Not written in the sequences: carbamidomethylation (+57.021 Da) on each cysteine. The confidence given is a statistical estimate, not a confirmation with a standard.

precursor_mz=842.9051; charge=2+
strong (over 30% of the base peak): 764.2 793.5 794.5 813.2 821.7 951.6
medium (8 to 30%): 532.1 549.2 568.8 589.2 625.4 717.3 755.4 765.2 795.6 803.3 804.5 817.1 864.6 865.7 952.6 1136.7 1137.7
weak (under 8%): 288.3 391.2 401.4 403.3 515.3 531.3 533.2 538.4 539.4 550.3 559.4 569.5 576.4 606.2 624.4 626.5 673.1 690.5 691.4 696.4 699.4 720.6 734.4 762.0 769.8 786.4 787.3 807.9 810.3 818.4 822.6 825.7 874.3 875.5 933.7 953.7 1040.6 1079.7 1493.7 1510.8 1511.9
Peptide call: (+43.01)-DFNEGQSAPASHLIR [75%]
Neutral mass: 1683.796 Da
Annotated peaks: y2 288.3, y3 401.4, b3-17 403.3, b4-18 531.3, y4 538.4, b4 549.2, b4 isotope 550.3, y11^2 568.8, b5-17 589.2, b5 606.2, y5 625.4, y5 isotope 626.5, y6 696.4, b6-17 717.3, b6 734.4, y14^2 764.2, y7 793.5, y7 isotope 794.5, b7-18 803.3, y8 864.6, y8 isotope 865.7, b8-18 874.3, b8-17 875.5, y9 951.6, y9 isotope 952.6, y10 1079.7, y11 1136.7, y11 isotope 1137.7, b14-17 1493.7, b14 1510.8, b14 isotope 1511.9

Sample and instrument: The sample originates from Homo sapiens. Sample conditions: strain: 38HK (HPV38 E6/E7-transformed keratinocytes); material: nuclear protein extract; extract: tandem affinity purification (IgG then calmodulin). The sample was digested using trypsin. Instrument and fragmentation method: LTQ Orbitrap Elite, CID. MS2 resolution: low (0.5 m/z tolerance).